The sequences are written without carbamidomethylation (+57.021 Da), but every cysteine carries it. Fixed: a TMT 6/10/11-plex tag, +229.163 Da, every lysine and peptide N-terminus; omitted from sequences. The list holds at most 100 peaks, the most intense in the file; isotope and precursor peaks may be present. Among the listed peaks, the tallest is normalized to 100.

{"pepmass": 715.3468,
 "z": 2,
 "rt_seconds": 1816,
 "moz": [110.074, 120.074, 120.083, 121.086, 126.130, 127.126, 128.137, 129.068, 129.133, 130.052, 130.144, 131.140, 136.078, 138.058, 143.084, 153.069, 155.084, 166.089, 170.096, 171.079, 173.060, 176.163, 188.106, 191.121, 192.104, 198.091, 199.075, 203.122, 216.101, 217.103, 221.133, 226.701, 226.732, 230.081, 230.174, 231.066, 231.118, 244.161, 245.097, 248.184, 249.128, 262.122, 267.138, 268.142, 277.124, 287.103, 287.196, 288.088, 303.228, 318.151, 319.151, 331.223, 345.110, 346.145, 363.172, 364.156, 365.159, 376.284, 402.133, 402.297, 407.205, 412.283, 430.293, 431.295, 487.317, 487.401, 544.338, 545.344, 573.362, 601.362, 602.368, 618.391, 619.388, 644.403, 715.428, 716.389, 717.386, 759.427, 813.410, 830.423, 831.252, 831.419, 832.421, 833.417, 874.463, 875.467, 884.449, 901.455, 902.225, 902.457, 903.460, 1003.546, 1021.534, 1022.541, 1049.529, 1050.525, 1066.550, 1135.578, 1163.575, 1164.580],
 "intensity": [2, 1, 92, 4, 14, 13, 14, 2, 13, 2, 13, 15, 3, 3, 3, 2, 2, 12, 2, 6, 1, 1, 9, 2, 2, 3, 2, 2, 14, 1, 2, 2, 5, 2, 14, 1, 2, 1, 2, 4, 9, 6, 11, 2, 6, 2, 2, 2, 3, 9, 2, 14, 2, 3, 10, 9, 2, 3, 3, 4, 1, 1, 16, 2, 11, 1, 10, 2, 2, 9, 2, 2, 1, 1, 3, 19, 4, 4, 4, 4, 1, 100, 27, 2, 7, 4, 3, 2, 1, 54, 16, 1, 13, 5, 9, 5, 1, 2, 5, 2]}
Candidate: TVGGGDDAFNTF, probability 90%
Precursor error: +4.6 ppm
Intensity explained: 82%
Observed mass: 1428.679 Da
Marked peaks:
166.089 y1
267.138 y2
331.223 b1
430.293 b2
487.317 b3
544.338 b4
601.362 b5
831.419 b7
902.457 b8
1049.529 b9
1163.575 b10
249.128 y2-H2O
363.172 y3-H2O
364.156 y3-NH3
412.283 b2-H2O
813.410 b7-H2O
884.449 b8-H2O
303.228 a1
402.297 a2
573.362 a5
874.463 a8
1021.534 a9
1135.578 a10
173.060 int(GD)
188.106 int(NT-CO)
198.091 int(NT-H2O)
216.101 int(NT)
230.081 int(GGD)
231.066 int(DD)
262.122 int(FN)
287.103 int(GGGD)
288.088 int(GDD)
345.110 int(GGDD)
120.083 immonium F
230.174 cleaved tag
126.130 tag reporter
127.126 tag reporter
128.137 tag reporter
129.133 tag reporter
130.144 tag reporter
131.140 tag reporter
121.086 immonium F iso1
217.103 int(NT) iso1
268.142 y2 iso1
365.159 y3-NH3 iso1
431.295 b2 iso1
545.344 b4 iso1
602.368 b5 iso1
832.421 b7 iso1
833.417 b7 iso2
875.467 a8 iso1
903.460 b8 iso1
1022.541 a9 iso1
1050.525 b9 iso1
1164.580 b10 iso1

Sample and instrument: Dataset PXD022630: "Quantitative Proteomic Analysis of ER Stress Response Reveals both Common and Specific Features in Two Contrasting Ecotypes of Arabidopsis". The sample was obtained from Arabidopsis thaliana. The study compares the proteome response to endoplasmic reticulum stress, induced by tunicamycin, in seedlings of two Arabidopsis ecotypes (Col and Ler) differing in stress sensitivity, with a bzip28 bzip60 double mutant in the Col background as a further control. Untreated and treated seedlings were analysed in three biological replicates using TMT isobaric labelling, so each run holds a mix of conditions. The sample: material: whole seedlings. Digested with trypsin. Spectra were recorded on Q Exactive using HCD fragmentation.